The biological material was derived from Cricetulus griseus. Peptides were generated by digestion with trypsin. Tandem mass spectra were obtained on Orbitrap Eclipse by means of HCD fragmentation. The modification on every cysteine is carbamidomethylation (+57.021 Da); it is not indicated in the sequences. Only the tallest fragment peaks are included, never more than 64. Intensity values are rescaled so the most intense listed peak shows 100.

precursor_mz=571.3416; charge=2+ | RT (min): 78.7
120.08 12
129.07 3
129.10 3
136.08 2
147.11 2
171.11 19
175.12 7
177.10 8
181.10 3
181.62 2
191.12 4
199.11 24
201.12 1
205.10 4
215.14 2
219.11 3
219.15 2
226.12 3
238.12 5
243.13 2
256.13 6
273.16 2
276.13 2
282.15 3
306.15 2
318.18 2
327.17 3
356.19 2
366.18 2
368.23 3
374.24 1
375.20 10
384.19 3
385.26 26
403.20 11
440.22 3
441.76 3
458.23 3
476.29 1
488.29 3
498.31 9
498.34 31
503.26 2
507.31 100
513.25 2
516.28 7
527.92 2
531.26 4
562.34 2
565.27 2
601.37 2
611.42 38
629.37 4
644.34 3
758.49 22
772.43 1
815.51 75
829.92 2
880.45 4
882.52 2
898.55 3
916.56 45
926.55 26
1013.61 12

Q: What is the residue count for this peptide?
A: Residue count: 11.

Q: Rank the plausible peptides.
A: GAPTGFILPIR
Chance of being right: 99%

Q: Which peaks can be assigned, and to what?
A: 507.31 y9^2, 815.51 y7, 916.56 y8, 611.42 y5, 498.34 y4, 385.26 y3, 199.11 internal PT, 758.49 y6, 171.11 internal PT-CO, 120.08 imm. F, 1013.61 y9, 403.20 internal PTGF, 498.31 y9-H2O^2, 177.10 internal GF-CO, 516.28 internal PTGFI, 175.12 y1, 256.13 internal PTG, 238.12 internal PTG-H2O, 205.10 internal GF, 629.37 internal PTGFIL, 531.26 b6, 129.07 b2, 368.23 y3-NH3, 181.10 internal PT-H2O, 327.17 b4, 644.34 b7, 226.12 b3, 898.55 y8-H2O, 384.19 b5, 366.18 b5-H2O, 562.34 precursor-H2O^2, 503.26 a6, 318.18 internal GFI, 513.25 b6-H2O, 306.15 internal TGF, 356.19 a5

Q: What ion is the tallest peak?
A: The ion y9^2 accounts for m/z 507.31: the last 9 residues (PTGFILPIR), charge 2+.

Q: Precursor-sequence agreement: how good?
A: Theoretical m/z = 571.3400, thus error = +2.7 ppm.